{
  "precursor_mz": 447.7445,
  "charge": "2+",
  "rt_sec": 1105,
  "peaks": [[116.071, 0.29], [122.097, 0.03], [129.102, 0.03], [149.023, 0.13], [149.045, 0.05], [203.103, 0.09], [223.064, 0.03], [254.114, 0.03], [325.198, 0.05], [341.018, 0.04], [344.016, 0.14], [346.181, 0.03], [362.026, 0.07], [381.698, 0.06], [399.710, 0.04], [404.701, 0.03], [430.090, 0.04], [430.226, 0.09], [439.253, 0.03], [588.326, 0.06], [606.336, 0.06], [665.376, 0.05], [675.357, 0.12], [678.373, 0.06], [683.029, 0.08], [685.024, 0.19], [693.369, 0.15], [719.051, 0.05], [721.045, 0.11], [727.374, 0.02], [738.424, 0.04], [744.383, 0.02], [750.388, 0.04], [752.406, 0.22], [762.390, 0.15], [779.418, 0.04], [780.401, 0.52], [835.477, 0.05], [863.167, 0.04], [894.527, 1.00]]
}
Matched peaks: y1 at 116.07, b3 at 325.20, b8-NH3++ at 381.70, b7 at 678.37, b8-NH3 at 762.39, b8 at 779.42
Best hit: RPAAPGQTP
Certainty: 90%
Chemical formula: C38H63N13O12
Calculated mass: 893.4719 Da
Explained intensity: 15%
Protein match: Proline-rich nuclear receptor coactivator 1 (PNRC1, Q12796)
Position in protein: 168-176
Taxon: Homo sapiens
Measured neutral mass: 893.474 Da
Likely also present: APRPPSSSP (2+), giving y2 at 203.10, b6 at 606.34, b7 at 693.37, y7 at 727.37, b8 at 780.40

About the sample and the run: Origin (species): Homo sapiens. Sample details: material: primary tumor tissue (colon); clinical group: colorectal adenocarcinoma; extract: HLA class I peptides (W6/32 immunoprecipitation). The peptides were not produced by a protease digestion step. Mass spectrometer used: Orbitrap Ascend.